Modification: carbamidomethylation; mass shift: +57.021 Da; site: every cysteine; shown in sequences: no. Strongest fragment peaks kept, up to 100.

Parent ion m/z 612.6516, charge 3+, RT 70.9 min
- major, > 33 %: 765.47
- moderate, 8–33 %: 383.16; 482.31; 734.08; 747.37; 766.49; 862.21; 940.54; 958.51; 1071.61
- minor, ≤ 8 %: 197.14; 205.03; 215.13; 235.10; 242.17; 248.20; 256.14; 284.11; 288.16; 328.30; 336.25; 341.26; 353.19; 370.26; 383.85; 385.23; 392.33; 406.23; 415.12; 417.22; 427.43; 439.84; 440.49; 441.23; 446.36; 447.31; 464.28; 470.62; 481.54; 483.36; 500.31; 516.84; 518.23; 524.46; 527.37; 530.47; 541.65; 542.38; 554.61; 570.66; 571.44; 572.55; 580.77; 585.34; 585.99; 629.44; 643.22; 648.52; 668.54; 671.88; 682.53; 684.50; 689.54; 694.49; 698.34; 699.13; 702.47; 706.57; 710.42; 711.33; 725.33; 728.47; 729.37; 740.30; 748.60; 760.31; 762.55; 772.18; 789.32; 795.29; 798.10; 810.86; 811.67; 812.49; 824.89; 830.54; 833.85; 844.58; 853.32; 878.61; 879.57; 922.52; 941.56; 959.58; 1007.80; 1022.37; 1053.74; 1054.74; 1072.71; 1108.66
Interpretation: LGAQATWTELPWPHTK 99%
Elemental formula: C86H126N22O23; Precursor error: -2.0 ppm; Matched intensity: 60%; Bonds covered: 10 of 15; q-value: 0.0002; Neutral mass: 1834.933 Da; Residues the ladder does not order: G2-A3, T8-E9, P11-W12, P13-H14, T15-K16
Annotation: 242.17: b3, 248.20: y2, 370.26: b4, 383.16: y6++, 441.23: b5, 464.28: y4-H2O, 482.31: y4, 483.36: y4 isotope, 542.38: b6, 710.42: b7-H2O, 728.47: b7, 729.37: b7 isotope, 734.08: y12++, 747.37: y6-H2O, 765.47: y6, 766.49: y6 isotope, 862.21: y15++, 878.61: y7, 879.57: y7 isotope, 940.54: b9-H2O, 941.56: b9-H2O isotope, 958.51: b9, 959.58: b9 isotope, 1071.61: b10, 1072.71: b10 isotope, 1108.66: y9

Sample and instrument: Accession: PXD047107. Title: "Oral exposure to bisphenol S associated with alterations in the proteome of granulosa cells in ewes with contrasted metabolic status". Derived from Ovis aries. Sample details: strain: Ile-de-France; material: granulosa cells from preovulatory follicles; fraction: gel band 1. Protein digestion was performed with trypsin. Instrument: LTQ Orbitrap Velos. MS2 resolution: low (0.5 m/z tolerance).